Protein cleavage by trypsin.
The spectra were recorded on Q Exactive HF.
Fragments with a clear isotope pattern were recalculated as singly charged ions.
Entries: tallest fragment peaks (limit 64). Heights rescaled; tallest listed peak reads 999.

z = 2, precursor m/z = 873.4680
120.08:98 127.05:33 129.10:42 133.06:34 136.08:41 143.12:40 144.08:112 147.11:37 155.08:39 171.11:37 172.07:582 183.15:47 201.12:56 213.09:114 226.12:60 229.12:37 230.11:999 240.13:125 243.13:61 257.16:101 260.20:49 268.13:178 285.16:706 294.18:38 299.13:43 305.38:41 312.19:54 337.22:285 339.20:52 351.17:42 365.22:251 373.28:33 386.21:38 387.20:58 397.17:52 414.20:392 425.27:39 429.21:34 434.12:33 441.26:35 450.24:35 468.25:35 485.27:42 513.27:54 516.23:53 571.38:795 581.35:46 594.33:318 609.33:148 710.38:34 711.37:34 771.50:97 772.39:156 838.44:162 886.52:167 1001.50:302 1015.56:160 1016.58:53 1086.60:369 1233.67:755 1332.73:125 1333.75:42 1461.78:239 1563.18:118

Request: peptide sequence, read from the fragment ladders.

Converting the precursor at m/z 873.4680 (2+) to neutral mass gives 1744.921 Da.

y ions read from the C-terminal end; the starting point is water plus a proton (19.018):
y1 147.11: +128.09 = K
y2 260.20: +113.09 = L/I
y3 373.28: +113.08 = L/I
y5 571.38: +198.10 = possibly P + T
y7 771.50: +200.12 = possibly L/I + S, or T + V
y8 886.52: +115.02 = D
y9 1015.56: +129.04 = E
y10 1086.60: +71.04 = A
y11 1233.67: +147.07 = F
y12 1332.73: +99.06 = V
y13 1461.78: +129.05 = E
The last y ion falls 284.15 short of MH+, which corresponds to possibly Q + R

For the b series, read from the N-terminus and start from a proton (1.007):
b2 172.07: +171.06 = possibly G + N
b3 285.16: +113.09 = L/I
b4 414.20: +129.04 = E
b5 513.27: +99.07 = V

Sequence with mass gaps: {171.06}LEVFAED{200.12}{198.10}LLK. Any L could be I.

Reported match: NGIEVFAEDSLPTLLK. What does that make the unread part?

171.06: NG, 171.064 by calculation
200.12: SL, 200.116 by calculation
198.10: PT, 198.100 by calculation
Whole peptide: calculated 1744.925 Da, measured 1744.921.

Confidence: confident
Fragment ions:
571.38 → y5
1233.67 → y11
285.16 → b3
172.07 → b2
414.20 → b4
1086.60 → y10
1461.78 → y13
268.13 → b3-NH3
886.52 → y8
1015.56 → y9
1332.73 → y12
144.08 → a2
257.16 → a3
120.08 → imm. F
771.50 → y7
243.13 → int(IE)
201.12 → int(SL)
312.19 → int(LPT)
513.27 → b5
397.17 → b4-NH3
260.20 → y2
129.10 → y1-H2O
143.12 → int(GI-CO)
425.27 → int(LPTL)
294.18 → int(LPT-H2O)
171.11 → int(GI)
229.12 → int(EV)
147.11 → y1
373.28 → y3